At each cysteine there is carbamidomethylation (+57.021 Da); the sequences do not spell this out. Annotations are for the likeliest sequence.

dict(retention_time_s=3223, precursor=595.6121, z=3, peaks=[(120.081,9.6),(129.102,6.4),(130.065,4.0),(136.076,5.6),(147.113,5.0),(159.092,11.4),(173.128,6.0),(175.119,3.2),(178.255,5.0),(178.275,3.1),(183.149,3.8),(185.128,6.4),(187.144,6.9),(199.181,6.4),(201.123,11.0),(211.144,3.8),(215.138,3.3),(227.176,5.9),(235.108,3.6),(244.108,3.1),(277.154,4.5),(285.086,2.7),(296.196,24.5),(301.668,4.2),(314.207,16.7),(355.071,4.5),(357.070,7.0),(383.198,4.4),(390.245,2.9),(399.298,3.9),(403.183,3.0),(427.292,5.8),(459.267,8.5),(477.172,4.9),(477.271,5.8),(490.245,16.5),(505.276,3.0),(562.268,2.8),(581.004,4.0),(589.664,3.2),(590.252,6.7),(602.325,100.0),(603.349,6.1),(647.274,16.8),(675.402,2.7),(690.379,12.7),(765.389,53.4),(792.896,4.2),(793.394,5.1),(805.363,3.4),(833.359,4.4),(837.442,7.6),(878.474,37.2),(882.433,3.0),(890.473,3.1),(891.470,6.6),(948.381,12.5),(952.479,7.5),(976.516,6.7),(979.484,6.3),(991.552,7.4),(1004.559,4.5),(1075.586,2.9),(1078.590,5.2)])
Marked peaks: 147.11 -> y1, 603.35 -> y5, 690.38 -> y6, 837.44 -> y7, 952.48 -> y8, 477.17 -> b3, 590.25 -> b4, 647.27 -> b5, 833.36 -> b6, 948.38 -> b7, 129.10 -> y1-18, 805.36 -> a6, 120.08 -> F immonium, 159.09 -> W immonium
Best hit: RCCLGWDFSTQQVK (prob. 99%)
Mods: only the fixed ones | Calculated monoisotopic mass: 1783.8134 Da | Intensity explained: 20% | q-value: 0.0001 | Source protein: Xylulose kinase (Xylb, Q3TNA1) | Location: 23-36 | Species: Mus musculus | Observed mass: 1783.814 Da
Probably mixed in: LSILYPATTGR (2+, m/z 596.34): 175.12 -> y1, 201.12 -> b2, 314.21 -> b3, 427.29 -> b4, 505.28 -> y5, 602.33 -> y6, 765.39 -> y7, 878.47 -> y8, 991.55 -> y9, 1078.59 -> y10

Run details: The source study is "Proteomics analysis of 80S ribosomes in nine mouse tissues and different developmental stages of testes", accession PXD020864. Sample origin: Mus musculus. Sample conditions: material: kidney; time: adult; extract: 80S ribosome (monosome) proteins. Enzyme used for proteolysis: trypsin. Peptides were fragmented with HCD and the spectra were recorded on Orbitrap Fusion Lumos.